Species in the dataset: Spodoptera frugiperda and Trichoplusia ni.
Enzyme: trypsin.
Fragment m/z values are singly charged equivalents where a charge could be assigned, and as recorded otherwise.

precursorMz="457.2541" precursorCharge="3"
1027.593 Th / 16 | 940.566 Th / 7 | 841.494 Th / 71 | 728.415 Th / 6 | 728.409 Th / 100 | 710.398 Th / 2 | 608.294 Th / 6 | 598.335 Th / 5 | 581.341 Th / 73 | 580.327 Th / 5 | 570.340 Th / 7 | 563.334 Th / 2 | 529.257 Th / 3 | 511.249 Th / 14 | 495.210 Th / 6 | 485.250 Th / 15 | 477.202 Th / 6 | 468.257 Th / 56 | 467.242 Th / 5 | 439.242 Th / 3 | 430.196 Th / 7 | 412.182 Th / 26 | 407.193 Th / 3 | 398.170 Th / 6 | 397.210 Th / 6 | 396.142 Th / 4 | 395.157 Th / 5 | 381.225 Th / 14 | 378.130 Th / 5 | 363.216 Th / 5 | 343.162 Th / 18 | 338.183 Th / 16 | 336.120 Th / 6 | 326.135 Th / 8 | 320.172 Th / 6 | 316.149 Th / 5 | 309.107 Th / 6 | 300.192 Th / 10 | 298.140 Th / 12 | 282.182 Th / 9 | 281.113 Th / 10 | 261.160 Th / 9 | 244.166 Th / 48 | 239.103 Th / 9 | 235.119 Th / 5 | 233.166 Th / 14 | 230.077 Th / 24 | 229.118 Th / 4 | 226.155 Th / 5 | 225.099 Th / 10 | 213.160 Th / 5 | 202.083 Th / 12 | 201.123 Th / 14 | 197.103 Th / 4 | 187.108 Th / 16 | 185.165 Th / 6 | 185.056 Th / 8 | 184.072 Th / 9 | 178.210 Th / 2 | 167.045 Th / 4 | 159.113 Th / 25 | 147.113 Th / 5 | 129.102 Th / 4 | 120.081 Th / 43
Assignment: NDLSVLFLSHPK
Chance of being right: 99%
PTMs: none; Chemical formula: C63H100N16O18; Precursor error: +0.2 ppm; Share of listed intensity explained: 85%; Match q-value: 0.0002; Species: Trichoplusia ni; Measured neutral mass: 1368.740 Da; Order not fixed by the main ion series: N1-D2
Explained peaks: immonium F (120.08); y1-H2O (129.10); y1 (147.11); int SV-CO (159.11); int VL-CO (185.17); int SV (187.11); int SH-CO (197.10); int LS (201.12); a2 (202.08); int VL (213.16); int SH (225.10); y2-H2O (226.16); int DL (229.12); b2 (230.08); int LF-CO (233.17); int HP (235.12); y2 (244.17); int LF (261.16); int LSV-H2O (282.18); int DLS-H2O (298.14); int LSV (300.19); int DLS (316.15); int LSH-H2O (320.17); b3-NH3 (326.14); int LSH (338.18); b3 (343.16); y3-H2O (363.22); y3 (381.23); b4-H2O (412.18); b4 (430.20); y4 (468.26); int FLSH (485.25); b5-H2O (511.25); b5 (529.26); y5-H2O (563.33); y5 (581.34); y6-H2O (710.40); y6 (728.41); y7 (841.49); y8 (940.57); y9 (1027.59)